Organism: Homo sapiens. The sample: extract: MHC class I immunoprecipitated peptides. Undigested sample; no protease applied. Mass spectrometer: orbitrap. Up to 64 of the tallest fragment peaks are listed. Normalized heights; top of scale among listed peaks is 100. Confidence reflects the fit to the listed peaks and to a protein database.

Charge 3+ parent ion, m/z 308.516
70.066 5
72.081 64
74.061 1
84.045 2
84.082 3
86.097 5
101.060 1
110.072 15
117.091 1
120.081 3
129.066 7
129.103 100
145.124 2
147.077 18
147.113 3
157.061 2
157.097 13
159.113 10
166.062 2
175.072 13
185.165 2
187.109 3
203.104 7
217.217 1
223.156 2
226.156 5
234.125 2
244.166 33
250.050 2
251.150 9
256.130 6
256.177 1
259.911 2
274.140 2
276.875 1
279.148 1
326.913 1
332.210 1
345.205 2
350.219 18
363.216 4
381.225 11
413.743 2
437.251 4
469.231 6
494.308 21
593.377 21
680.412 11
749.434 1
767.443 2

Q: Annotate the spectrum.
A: 70.066 [immonium P]; 72.081 [immonium V]; 74.061 [y(1)++]; 84.082 [immonium K-NH3]; 86.097 [immonium L/I]; 110.072 [immonium H]; 129.103 [a(2)]; 147.077 [SS-CO internal]; 147.113 [y(1)]; 157.061 [SS-H2O internal]; 157.097 [b(2)]; 159.113 [VS-CO internal]; 175.072 [SS internal]; 187.109 [VS internal]; 223.156 [IH-CO internal]; 226.156 [y(2)-H2O]; 244.166 [y(2)]; 251.150 [IH internal]; 256.130 [VSS-H2O internal]; 274.140 [VSS internal]; 350.219 [VIH internal]; 363.216 [y(3)-H2O]; 381.225 [y(3)]; 437.251 [SVIH internal]; 494.308 [y(4)]; 593.377 [y(5)]; 680.412 [y(6)]; 749.434 [y(7)-H2O]; 767.443 [y(7)]

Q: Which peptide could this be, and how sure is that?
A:
- GVSSVIHPK, very strong, 99%

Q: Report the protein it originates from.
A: Oxygen-dependent coproporphyrinogen-III oxidase, mitochondrial (CPOX, P36551), residues 242 to 250.

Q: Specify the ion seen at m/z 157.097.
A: The signal at m/z 157.097 corresponds to b(2), namely the first 2 residues (GV), charge 1+.